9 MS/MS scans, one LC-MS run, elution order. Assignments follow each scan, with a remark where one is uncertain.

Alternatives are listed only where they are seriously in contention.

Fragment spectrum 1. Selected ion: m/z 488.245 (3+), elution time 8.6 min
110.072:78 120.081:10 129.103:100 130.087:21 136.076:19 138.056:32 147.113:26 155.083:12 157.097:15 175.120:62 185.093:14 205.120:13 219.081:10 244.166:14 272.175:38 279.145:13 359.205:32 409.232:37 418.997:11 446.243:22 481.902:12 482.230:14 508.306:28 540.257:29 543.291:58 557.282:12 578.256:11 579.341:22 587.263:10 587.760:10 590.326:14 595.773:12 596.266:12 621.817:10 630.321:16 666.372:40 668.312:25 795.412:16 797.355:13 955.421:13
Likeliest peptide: [Delta:H(2)C(2)]-NRNEQESAVHPR
Conf.: 0.85
Could also be: none close
Monoisotopic mass: 1461.7073 Da
Peak annotations: [(110.072, "Imm-H"), (175.120, "y1"), (666.372, "y6"), (272.175, "y2"), (409.232, "y3"), (540.257, "b4"), (508.306, "y4"), (668.312, "b5"), (579.341, "y5"), (795.412, "y7"), (955.421, "b8"), (797.355, "b6"), (205.120, "y3++"), (587.760, "b10-NH3++")]

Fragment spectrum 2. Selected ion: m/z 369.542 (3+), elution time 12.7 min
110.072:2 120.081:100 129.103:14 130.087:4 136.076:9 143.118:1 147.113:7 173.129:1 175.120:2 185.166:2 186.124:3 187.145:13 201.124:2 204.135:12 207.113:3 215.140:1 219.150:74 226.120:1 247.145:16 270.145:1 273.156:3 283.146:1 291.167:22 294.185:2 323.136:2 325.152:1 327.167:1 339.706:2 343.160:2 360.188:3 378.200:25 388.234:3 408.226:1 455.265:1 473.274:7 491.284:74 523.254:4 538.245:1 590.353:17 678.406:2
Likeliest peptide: YAPPPHVIGR
Conf.: 0.30
Could also be: none close
Peak annotations: [(136.076, "Imm-Y"), (388.234, "y7++"), (207.113, "a2"), (110.072, "Imm-H"), (678.406, "y6"), (339.706, "y6++"), (175.120, "y1")]

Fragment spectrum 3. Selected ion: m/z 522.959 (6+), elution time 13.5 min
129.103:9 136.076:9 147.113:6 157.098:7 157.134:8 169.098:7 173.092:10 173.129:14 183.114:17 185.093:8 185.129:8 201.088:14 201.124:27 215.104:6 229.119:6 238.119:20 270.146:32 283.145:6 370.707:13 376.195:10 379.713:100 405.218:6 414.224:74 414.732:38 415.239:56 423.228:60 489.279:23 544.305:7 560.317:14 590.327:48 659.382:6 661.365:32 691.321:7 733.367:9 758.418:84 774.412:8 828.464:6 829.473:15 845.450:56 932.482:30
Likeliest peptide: unidentified

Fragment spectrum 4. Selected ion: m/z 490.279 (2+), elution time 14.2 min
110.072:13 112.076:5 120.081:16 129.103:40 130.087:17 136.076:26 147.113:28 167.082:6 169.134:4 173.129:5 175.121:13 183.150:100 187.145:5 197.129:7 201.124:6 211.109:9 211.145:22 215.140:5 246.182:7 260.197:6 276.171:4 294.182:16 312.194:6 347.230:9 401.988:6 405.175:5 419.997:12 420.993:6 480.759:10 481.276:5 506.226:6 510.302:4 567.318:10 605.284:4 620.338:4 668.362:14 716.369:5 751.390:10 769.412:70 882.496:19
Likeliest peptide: PITTGYTVK
Conf.: 0.99
Could also be: none close
Chemical formula: C45H74N10O14
Monoisotopic mass: 978.5386 Da
Termini: one end was not made by the enzyme
Peak annotations: [(183.150, "a2"), (769.412, "y7"), (129.103, "y1-H2O"), (147.113, "y1"), (136.076, "Imm-Y"), (211.145, "b2"), (882.496, "y8"), (130.087, "y1-NH3"), (294.182, "b3-H2O"), (668.362, "y6"), (567.318, "y5"), (347.230, "y3"), (197.129, "int IT-H2O"), (246.182, "y2"), (201.124, "int TV"), (312.194, "b3"), (173.129, "int TV-CO"), (215.140, "int IT"), (716.369, "b7-H2O"), (481.276, "p-H2O++"), (187.145, "int IT-CO")]

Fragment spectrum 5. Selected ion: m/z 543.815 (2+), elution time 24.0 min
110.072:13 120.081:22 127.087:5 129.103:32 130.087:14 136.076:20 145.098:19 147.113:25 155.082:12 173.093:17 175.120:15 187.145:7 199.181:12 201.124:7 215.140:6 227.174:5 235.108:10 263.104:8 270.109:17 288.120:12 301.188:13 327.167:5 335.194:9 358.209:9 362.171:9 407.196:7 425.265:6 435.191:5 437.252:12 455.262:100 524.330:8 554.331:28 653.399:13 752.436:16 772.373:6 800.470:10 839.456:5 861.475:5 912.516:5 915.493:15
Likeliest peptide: [Delta:H(2)C(2)]-RLEVLDSTK
Conf.: 0.30
Could also be: none close
Peak annotations: [(129.103, "y1-H2O"), (147.113, "y1"), (752.436, "b6"), (130.087, "y1-NH3"), (335.194, "y3"), (524.330, "b4"), (839.456, "b7")]

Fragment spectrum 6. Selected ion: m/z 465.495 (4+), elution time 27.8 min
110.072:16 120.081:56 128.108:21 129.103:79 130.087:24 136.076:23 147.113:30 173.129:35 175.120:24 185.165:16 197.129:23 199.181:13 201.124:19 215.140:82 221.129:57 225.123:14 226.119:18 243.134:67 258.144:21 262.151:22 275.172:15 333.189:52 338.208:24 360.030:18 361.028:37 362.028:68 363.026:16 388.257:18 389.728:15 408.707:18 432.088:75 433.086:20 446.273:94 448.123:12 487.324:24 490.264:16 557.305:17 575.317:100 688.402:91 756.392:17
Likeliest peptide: VTFDDHDSVDKIVIQK
Conf.: 0.90
Could also be: none close
Chemical formula: C82H131N21O28
Monoisotopic mass: 1857.9472 Da
Termini: one end was not made by the enzyme
Peak annotations: [(129.103, "y1-H2O"), (120.081, "Imm-F"), (173.129, "a2"), (147.113, "y1"), (487.324, "y4"), (130.087, "y1-NH3"), (258.144, "y2-NH3"), (201.124, "b2"), (388.257, "y3"), (756.392, "y13++"), (110.072, "Imm-H"), (275.172, "y2")]

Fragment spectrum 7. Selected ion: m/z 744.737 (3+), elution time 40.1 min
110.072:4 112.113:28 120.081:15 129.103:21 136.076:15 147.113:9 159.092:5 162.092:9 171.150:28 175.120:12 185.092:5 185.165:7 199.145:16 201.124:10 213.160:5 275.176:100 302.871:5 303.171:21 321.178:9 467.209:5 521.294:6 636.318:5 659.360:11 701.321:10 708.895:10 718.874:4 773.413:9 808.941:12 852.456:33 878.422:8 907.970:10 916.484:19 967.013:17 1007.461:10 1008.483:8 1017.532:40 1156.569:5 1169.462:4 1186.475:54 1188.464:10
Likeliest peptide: VVTTQSAEVGAAETTLTELRR
Conf.: 0.90
Could also be: none close
Chemical formula: C93H162N28O35
Monoisotopic mass: 2231.1757 Da
Termini: one end was not made by the enzyme
Peak annotations: [(1017.532, "y19++"), (852.456, "y16++"), (171.150, "a2"), (916.484, "y17++"), (967.013, "y18++"), (199.145, "b2"), (808.941, "y15++"), (175.120, "y1"), (659.360, "y12++"), (708.895, "y13++"), (907.970, "y17-NH3++"), (773.413, "y14++")]

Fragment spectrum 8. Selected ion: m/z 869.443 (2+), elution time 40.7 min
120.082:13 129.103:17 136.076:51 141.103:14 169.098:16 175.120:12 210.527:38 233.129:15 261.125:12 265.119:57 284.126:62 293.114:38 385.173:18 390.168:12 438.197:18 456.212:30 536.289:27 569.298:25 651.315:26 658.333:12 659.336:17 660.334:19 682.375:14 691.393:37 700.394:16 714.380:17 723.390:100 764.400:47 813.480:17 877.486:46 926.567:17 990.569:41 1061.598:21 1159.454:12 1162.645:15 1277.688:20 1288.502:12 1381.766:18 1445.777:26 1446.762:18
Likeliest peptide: YEPADTALLLDNM[Oxidation]KK
Conf.: 0.99
Could also be: none close
Chemical formula: C76H124N18O26S
Monoisotopic mass: 1736.8655 Da
Termini: one end was not made by the enzyme
Peak annotations: [(723.390, "y13++"), (284.126, "int PAD"), (265.119, "a2"), (136.076, "Imm-Y"), (764.400, "y6"), (877.486, "y7"), (990.569, "y8"), (293.114, "b2"), (691.393, "y13-CH4SO++"), (456.212, "int PADTA"), (536.289, "y4"), (1445.777, "y13"), (651.315, "y5"), (569.298, "int PADTAL"), (1061.598, "y9"), (1277.688, "y11"), (1381.766, "y13-CH4SO"), (385.173, "int PADT"), (926.567, "y8-CH4SO"), (129.103, "y1-H2O"), (714.380, "y13-H2O++"), (169.098, "int PA"), (1162.645, "y10"), (141.103, "int PA-CO"), (390.168, "b3")]

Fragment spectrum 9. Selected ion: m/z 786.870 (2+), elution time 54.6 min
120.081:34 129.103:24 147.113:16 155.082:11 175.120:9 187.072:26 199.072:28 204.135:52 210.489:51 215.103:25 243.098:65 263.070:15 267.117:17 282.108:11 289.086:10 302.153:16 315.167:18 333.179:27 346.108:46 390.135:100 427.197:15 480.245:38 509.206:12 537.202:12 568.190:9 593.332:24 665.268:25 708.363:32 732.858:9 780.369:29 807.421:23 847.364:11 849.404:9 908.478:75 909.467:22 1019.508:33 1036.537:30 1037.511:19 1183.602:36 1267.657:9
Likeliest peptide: [Delta:H(2)C(2)]-TDM[Oxidation]FQTVDLFEGK
Conf.: 0.90
Could also be: none close
Monoisotopic mass: 1571.7178 Da
Peak annotations: [(390.135, "b3"), (908.478, "y8"), (243.098, "b2"), (204.135, "y2"), (480.245, "y4"), (1183.602, "y10"), (120.081, "Imm-F"), (1019.508, "y9-NH3"), (708.363, "y6"), (1036.537, "y9"), (333.179, "y3"), (187.072, "int EG"), (215.103, "a2"), (665.268, "b5"), (129.103, "y1-H2O"), (593.332, "y5"), (807.421, "y7"), (315.167, "y3-H2O"), (147.113, "y1"), (263.070, "int DM[Oxidation]"), (509.206, "a4"), (537.202, "b4"), (847.364, "b7-H2O")]

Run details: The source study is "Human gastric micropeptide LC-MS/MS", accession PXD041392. The sample was obtained from Homo sapiens. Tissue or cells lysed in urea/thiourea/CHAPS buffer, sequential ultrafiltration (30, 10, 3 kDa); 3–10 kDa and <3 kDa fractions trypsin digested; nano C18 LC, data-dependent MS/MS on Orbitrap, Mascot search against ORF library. Proteolytic enzyme: trypsin. MS/MS acquired on Orbitrap Fusion Lumos.